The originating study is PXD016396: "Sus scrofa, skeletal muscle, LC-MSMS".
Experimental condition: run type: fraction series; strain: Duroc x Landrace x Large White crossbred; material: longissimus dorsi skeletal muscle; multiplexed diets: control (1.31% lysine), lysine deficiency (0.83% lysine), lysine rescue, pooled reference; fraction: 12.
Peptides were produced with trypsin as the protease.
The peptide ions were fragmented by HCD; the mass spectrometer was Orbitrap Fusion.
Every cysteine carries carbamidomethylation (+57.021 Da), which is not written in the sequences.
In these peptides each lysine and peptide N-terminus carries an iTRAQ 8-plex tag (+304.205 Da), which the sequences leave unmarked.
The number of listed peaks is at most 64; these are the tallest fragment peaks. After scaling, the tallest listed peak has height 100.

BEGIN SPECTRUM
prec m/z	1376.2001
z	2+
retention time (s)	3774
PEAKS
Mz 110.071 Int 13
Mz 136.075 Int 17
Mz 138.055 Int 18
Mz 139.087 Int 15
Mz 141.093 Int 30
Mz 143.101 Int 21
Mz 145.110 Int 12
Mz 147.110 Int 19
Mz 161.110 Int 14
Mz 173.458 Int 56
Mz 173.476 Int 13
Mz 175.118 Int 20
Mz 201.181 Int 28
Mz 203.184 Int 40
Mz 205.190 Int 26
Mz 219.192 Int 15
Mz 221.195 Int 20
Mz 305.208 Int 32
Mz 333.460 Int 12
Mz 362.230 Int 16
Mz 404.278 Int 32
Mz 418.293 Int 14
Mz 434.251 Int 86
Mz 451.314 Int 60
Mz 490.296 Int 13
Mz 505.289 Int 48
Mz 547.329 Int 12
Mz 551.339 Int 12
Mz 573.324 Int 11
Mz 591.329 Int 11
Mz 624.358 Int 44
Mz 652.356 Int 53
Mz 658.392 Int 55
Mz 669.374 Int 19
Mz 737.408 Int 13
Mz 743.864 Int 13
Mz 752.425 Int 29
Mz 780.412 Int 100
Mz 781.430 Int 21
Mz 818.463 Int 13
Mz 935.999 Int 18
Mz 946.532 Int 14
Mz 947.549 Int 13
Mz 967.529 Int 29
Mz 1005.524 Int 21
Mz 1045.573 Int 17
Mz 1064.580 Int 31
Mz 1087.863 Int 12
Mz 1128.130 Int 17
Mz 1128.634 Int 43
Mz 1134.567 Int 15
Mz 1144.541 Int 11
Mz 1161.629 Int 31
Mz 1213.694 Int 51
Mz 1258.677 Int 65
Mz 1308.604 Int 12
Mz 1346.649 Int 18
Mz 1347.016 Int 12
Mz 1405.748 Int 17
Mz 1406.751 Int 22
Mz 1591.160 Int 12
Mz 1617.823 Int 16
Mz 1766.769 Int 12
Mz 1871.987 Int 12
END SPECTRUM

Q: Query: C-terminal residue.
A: The residue is arginine (R).

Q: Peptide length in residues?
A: 21 residues in total.

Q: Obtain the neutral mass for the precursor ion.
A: The expression (m/z − 1.00728) × 2 evaluates to 2750.386 Da.

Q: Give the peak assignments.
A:
175.118  y1
658.392  y5
967.529  y8
1064.580  y9
1161.629  y10
1258.677  y11
1405.748  y12
1617.823  y14
434.251  b1
505.289  b2
652.356  b3
780.412  b4
1005.524  b6
1134.567  b7
1346.649  b9
624.358  a3
752.425  a4
1406.751  y12 M+1

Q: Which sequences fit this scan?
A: EAFQPQEPDFPPPPPDLEQLR (99%)